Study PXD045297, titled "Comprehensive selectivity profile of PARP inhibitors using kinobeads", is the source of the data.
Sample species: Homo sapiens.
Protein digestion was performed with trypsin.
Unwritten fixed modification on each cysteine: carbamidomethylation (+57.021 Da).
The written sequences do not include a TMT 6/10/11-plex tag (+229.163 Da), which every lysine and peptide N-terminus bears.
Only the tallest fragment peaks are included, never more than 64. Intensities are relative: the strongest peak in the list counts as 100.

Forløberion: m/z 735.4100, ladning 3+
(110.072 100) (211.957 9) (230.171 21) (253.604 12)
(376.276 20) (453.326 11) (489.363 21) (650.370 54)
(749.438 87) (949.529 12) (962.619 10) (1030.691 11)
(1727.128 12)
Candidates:
#1 SYIGVHQQIEAEMIK (prob. 90%)
Formula: C93[13C]8H164N22[15N]2O28S | Matched intensity: 83% | Species: Homo sapiens | Measured neutral mass: 2203.208 Da | Order not fixed by the main ion series: S1-G4, H6-I9, E10-M13
Peak labels: 376.276 [y(1)], 489.363 [y(2)], 949.529 [y(6)], 650.370 [b(4)], 749.438 [b(5)], 110.072 [imm(H)], 230.171 [intact tag]